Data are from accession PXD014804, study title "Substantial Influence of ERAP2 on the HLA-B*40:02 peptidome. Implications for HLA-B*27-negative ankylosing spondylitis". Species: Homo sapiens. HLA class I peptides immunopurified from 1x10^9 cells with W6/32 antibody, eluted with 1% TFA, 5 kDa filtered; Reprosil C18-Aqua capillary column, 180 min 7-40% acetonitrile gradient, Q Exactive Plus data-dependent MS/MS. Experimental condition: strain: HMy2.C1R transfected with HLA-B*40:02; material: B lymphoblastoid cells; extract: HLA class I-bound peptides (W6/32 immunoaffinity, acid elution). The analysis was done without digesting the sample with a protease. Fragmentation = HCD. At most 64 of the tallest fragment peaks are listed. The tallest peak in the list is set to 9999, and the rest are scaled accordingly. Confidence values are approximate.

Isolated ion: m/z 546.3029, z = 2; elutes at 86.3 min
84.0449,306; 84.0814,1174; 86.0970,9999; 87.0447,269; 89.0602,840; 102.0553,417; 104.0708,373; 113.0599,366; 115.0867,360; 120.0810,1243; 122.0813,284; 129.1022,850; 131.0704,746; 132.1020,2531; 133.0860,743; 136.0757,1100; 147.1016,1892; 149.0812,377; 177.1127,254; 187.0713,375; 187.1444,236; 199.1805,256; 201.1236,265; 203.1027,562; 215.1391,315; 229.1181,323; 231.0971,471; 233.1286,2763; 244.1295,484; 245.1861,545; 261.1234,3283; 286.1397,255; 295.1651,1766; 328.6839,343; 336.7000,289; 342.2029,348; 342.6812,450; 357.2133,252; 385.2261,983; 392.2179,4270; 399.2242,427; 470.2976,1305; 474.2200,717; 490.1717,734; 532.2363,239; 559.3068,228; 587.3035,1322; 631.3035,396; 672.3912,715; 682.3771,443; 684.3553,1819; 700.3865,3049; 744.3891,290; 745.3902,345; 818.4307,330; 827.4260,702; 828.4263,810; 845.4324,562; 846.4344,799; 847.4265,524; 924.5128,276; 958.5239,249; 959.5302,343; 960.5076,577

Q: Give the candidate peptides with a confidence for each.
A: TEKDLIPYL
Certainty: confident

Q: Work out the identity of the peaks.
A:
86.0970 → imm L/I
392.2179 → y(3)
261.1234 → int(PY)
700.3865 → b(6)
233.1286 → int(PY-CO)
132.1020 → y(1)
295.1651 → y(2)
587.3035 → b(5)
470.2976 → int(KDLI)
84.0814 → imm K-NH3
136.0757 → imm Y
474.2200 → b(4)
672.3912 → a(6)
960.5076 → b(8)
203.1027 → a(2)
244.1295 → int(KD)
231.0971 → b(2)
682.3771 → b(6)-H2O
399.2242 → b(7)^2
102.0553 → imm E
342.2029 → int(DLI)
229.1181 → int(DL)
84.0449 → imm E-H2O
201.1236 → int(DL-CO)
357.2133 → int(KDL)
559.3068 → a(5)